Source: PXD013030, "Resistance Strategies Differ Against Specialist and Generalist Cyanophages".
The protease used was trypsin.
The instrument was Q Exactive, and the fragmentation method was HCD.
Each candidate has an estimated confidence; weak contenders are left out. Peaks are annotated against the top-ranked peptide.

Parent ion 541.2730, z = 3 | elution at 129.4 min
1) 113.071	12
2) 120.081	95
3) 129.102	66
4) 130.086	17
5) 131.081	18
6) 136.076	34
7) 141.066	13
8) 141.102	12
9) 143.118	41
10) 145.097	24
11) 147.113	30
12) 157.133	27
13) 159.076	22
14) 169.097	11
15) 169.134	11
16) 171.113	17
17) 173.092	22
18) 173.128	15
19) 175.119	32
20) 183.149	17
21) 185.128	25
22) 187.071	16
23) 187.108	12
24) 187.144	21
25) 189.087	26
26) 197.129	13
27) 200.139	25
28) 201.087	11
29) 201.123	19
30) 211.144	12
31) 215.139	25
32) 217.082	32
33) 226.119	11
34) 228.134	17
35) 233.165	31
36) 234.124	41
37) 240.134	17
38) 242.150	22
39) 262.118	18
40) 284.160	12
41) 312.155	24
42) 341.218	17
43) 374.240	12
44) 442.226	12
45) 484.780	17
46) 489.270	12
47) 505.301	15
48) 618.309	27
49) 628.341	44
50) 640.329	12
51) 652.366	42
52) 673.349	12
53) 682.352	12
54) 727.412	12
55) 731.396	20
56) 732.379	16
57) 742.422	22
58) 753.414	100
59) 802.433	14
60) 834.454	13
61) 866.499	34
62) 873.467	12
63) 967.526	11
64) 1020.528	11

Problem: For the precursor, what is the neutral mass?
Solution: First m/z − 1.00728, then × 3: 1620.797 Da.

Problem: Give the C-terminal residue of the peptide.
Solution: Residue: lysine (K).

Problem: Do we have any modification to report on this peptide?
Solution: Yes. Modification list: formylation on S12.

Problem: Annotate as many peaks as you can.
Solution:
* 147.113 = y1 +K
* 374.240 = y4 +AGV
* 489.270 = y5 +S[Formyl]
* 618.309 = y6 +E
* 731.396 = y7 +L
* 802.433 = y8 +A
* 873.467 = y9 +A
* 1020.528 = y10 +F
* 732.379 = y14++
* 159.076 = b2 +GT
* 129.102 = y1-H2O
* 130.086 = y1-NH3
* 141.066 = b2-H2O
* 131.081 = a2
* 228.134 = int AGV
* 120.081 = immonium F

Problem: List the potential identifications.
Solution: GTADEKFAALES[Formyl]AGVK
Certainty: 90%